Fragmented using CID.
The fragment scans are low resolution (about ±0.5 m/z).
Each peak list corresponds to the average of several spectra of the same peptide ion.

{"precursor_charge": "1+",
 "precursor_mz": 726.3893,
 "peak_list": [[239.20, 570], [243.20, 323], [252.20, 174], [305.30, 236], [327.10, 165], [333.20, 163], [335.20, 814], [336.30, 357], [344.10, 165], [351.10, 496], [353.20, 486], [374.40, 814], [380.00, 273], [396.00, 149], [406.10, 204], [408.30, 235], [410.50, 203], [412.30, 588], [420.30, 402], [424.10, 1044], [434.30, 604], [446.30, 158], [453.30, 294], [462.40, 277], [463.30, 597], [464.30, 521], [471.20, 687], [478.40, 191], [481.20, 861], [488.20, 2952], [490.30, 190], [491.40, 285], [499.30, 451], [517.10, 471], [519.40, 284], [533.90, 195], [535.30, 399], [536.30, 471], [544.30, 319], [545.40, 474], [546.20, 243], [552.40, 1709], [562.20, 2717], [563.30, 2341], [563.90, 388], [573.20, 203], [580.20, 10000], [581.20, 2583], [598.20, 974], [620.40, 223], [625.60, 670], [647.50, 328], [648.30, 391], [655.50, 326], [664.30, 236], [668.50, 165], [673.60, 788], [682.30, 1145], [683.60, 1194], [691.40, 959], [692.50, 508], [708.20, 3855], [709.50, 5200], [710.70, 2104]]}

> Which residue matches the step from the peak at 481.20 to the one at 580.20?
A difference of 99.00 is observed; it matches valine (V), residue mass 99.07.

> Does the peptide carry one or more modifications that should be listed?
No modification to report.

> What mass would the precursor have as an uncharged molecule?
That works out to 725.382 Da: (m/z − 1.00728) × 1.

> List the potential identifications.
- THNAGVK | 0.99

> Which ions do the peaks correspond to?
374.40: y4
424.10: b4
481.20: b5
488.20: y5
552.40: a6
562.20: b6-H2O
580.20: b6
581.20: b6 isotope
708.20: precursor-H2O

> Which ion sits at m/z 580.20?
It is b6 at m/z 580.20: the first 6 residues (THNAGV), charge 1+.

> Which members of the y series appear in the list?
y4 and y5.